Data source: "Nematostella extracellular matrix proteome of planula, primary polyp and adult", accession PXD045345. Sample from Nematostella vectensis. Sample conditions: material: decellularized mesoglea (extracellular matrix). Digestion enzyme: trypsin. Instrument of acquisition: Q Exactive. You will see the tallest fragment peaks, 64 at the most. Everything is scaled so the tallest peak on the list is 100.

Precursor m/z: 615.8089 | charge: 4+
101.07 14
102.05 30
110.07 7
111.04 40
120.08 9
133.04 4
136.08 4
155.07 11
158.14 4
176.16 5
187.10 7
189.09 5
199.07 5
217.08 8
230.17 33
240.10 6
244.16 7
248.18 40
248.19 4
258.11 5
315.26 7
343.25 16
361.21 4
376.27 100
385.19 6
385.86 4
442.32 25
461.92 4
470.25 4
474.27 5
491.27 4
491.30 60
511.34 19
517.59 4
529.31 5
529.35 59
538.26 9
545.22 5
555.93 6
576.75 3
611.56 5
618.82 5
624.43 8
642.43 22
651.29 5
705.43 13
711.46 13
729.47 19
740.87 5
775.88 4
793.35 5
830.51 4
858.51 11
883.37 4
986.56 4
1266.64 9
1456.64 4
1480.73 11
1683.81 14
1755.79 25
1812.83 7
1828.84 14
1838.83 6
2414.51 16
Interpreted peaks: 376.27 (y1 +K[+229.1629]), 491.30 (y2 +D), 705.43 (y4 +TI), 343.25 (b1 +[+229.1629]-L), 442.32 (b2 +V), 529.35 (b3 +S), 642.43 (b4 +L), 729.47 (b5 +S), 858.51 (b6 +E), 986.56 (b7 +Q), 1266.64 (b9 +E[+37.9469]L), 1480.73 (b11 +VD), 1755.79 (b13 +C[+57.0215]D), 474.27 (y2-NH3), 1456.64 (y10-H2O), 793.35 (y11-NH3 2+), 511.34 (b3-H2O), 624.43 (b4-H2O), 711.46 (b5-H2O), 1838.83 (b14-H2O), 315.26 (a1), 830.51 (a6), 611.56 (precursor-NH3 4+), 189.09 (internal SE-CO), 199.07 (internal SE-H2O), 217.08 (internal SE), 240.10 (internal EQ-H2O), 258.11 (internal EQ), 101.07 (immonium Q), 102.05 (immonium E), 133.04 (immonium C(cam)), 230.17 (tag ion)
Interpretation: [+229.1629]-LVSLSEQELVDC[+57.0215]DTIDK[+229.1629] and a calcium ion in place of two protons (+37.947 Da), position not fixed by the fragments (90%)
Species: Nematostella vectensis
Neutral mass: 2459.206 Da